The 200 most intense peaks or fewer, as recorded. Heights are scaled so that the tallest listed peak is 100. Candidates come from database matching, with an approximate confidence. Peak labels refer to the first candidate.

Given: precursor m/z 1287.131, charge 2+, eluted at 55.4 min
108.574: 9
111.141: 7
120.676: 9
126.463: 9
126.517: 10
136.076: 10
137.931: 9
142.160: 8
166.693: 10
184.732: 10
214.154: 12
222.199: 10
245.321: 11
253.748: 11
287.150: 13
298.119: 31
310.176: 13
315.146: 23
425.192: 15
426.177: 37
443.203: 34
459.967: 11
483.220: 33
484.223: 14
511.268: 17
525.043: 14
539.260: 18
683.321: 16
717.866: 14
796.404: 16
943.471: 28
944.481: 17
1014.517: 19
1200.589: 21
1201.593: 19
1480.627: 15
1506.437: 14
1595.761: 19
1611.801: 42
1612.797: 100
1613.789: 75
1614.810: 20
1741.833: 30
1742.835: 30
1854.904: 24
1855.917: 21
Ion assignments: 683.321: y6, 796.404: y7 +L, 943.471: y8 +F, 1014.517: y9 +A, 1200.589: y10 +W, 1612.797: y14, 1741.833: y15 +E, 1854.904: y16 +I, 315.146: b2 +QW, 443.203: b3 +Q, 1595.761: y14-NH3, 298.119: b2-NH3, 425.192: b3-H2O, 426.177: b3-NH3, 539.260: b4-NH3, 287.150: a2, 136.076: Imm-Y, 944.481: y8 M+1, 1201.593: y10 M+1, 1613.789: y14 M+1, 1742.835: y15 M+1, 1855.917: y16 M+1
Top candidate: QWQIYIEPSIN[Deamidated]WAFLGQHEGR [0.90]
Chemical formula: C120H169N31O33
Calculated mass: 2572.2499 Da
Bond coverage: 10 of 20
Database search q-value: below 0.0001
Order not fixed by the main ion series: Q1-W2, I4-Y5, P8-N11, G16-R21

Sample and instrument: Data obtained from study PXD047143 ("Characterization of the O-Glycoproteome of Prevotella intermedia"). Organism: Prevotella intermedia ATCC 25611 = DSM 20706. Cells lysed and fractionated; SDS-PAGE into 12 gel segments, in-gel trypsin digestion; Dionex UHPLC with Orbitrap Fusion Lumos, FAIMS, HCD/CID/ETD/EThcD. Sample details: strain: ATCC 25611. Proteins were subjected to digestion with trypsin. Instrument = Orbitrap Fusion Lumos.